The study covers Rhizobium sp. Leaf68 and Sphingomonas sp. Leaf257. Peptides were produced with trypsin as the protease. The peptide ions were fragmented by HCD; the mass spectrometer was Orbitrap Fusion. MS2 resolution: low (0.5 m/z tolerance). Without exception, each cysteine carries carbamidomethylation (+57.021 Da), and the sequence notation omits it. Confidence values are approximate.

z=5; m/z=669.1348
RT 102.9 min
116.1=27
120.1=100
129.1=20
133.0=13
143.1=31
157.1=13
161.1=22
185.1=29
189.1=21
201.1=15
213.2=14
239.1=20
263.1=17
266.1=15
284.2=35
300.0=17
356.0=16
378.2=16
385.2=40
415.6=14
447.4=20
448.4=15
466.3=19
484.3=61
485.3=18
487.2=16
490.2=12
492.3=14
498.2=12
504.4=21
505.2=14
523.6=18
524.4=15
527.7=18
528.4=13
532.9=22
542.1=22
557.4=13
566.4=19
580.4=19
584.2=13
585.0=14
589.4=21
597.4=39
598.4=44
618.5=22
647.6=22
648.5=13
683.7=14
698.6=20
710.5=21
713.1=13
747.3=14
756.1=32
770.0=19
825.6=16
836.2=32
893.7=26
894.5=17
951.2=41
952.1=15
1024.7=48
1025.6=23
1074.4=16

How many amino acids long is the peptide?
Residue count: 30.

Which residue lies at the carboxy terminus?
Lysine (K)

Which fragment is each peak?
284.2 → y2
385.2 → y3
484.3 → y4
597.4 → y5
710.5 → y6
356.0 → y6^2+
825.6 → y7
698.6 → y12^2+
756.1 → y13^2+
893.7 → y15^2+
951.2 → y16^2+
1024.7 → y17^2+
683.7 → y17^3+
189.1 → b2
492.3 → b10^2+
542.1 → b11^2+
598.4 → b12^2+
466.3 → y4-H2O
580.4 → y5-NH3
770.0 → b15-H2O^2+
161.1 → a2
836.2 → y14^2+ or b16^2+
120.1 → F immonium
485.3 → y4 M+1

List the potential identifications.
STM[Oxidation]ELGGHGPVLVFDDCDLDKTLDLLVTHK - secure

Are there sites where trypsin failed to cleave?
1 altogether: after K21.

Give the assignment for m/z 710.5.
That's y6 at m/z 710.5, in other words the last 6 residues (LLVTHK), charge 1+.